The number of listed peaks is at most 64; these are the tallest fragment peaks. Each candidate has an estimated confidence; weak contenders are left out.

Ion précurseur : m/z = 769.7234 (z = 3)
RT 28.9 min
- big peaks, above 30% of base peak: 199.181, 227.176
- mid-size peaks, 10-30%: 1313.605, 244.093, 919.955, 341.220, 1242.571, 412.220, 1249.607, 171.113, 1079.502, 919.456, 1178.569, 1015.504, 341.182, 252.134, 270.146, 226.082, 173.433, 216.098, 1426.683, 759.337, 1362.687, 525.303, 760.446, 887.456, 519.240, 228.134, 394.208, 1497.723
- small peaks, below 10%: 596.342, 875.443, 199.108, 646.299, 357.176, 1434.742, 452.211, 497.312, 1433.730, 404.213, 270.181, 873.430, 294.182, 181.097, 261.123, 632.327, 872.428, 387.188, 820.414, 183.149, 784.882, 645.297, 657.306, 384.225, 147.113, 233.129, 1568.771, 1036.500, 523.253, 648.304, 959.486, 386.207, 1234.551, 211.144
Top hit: IINEPTAAALAYGM(ox)DKLDQEK
How sure: 0.99
Alternative assignments: nothing close
Chemical formula: C100H163N25O35S
Error: +0.8 ppm
Bonds covered: 15 of 20
From protein: Chaperone protein DnaK (dnaK, Q182E8)
Location: 144-164
Protein's organism: Clostridioides difficile
Observed mass: 2306.148 Da
Ions assigned: 199.181: a2, 227.176: b2, 1313.605: y11, 244.093: NE internal, 919.955: y17²⁺ isotope, 341.220: b3, 1242.571: y10, 412.220: PTAAA internal, 1249.607: y11-CH4SO, 171.113: PT-CO internal, 1079.502: y9, 919.456: y17²⁺, 1178.569: y10-CH4SO, 1015.504: y9-CH4SO, 341.182: PTAA internal, 252.134: PTA-H2O internal, 270.146: PTA internal, 226.082: NE-H2O internal, 216.098: NE-CO internal, 1426.683: y12, 1362.687: y12-CH4SO, 525.303: PTAAAL internal, 887.456: y17-CH4SO²⁺, 519.240: y4, 228.134: IN internal, 1497.723: y13, 875.443: y7, 199.108: PT internal, 357.176: INE internal, 1434.742: y13-CH4SO isotope, 1433.730: y13-CH4SO, 404.213: y3, 181.097: PT-H2O internal, 632.327: y5, 387.188: y3-NH3, 820.414: y15²⁺, 784.882: y14²⁺, 657.306: y11²⁺, 147.113: y1, 1568.771: y14, 648.304: y11-H2O²⁺, 386.207: y3-H2O

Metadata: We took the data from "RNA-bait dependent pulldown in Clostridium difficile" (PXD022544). The biological source of the sample is Clostridioides difficile 630. The sample: strain: 630; material: cell lysate; extract: RNA-bait pull-down eluate (streptavidin beads). Digestion enzyme: trypsin. Acquisition details: instrument Orbitrap Fusion, fragmentation HCD.